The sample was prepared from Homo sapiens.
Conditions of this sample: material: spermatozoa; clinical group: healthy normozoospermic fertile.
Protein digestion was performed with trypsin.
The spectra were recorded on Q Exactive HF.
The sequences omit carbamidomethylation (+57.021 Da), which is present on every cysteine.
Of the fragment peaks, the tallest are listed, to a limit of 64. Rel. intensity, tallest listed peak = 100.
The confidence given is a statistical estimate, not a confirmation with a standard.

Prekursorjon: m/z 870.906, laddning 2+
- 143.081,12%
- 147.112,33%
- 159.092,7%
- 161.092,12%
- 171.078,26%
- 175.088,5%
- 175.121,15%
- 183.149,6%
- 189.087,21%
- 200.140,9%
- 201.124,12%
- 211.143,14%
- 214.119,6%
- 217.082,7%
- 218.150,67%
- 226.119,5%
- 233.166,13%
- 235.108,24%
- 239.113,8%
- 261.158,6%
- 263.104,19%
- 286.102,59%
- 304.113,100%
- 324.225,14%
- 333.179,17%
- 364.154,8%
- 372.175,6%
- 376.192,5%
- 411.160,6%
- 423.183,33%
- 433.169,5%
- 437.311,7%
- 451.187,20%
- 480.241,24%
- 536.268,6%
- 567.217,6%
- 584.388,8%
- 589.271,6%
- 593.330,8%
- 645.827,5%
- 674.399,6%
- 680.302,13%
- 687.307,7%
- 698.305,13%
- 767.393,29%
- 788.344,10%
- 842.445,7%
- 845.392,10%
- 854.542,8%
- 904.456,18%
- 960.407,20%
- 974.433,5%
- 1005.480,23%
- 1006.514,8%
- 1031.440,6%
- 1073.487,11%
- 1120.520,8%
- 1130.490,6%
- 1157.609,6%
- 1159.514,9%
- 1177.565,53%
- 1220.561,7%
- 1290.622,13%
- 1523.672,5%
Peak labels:
304.113 → b3+
218.150 → y2+
286.102 → b3-H2O+
1177.565 → y11+
147.112 → y1+
767.393 → y7+
171.078 → b2-H2O+
480.241 → y4+
235.108 → internal-DF-CO
1005.480 → y9+
189.087 → b2+
451.187 → b4+
263.104 → internal-DF
904.456 → y8+
333.179 → y3+
1290.622 → y12+
233.166 → internal-FL-CO
161.092 → a2+
201.124 → y2-NH3+
200.140 → y2-H2O+
239.113 → internal-TH
1120.520 → y10+
593.330 → y5+
217.082 → internal-TD
411.160 → internal-GDTH
589.271 → y11++
261.158 → internal-FL
1130.490 → b11-H2O+
974.433 → b9+
645.827 → y12++
1523.672 → b14+
433.169 → b4-H2O+
Putative peptide: STDFLGDTHSSIFDAK, very high, 99%
Backbone bonds with an ion: 13 of 15
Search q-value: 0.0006
Observed mass: 1739.797 Da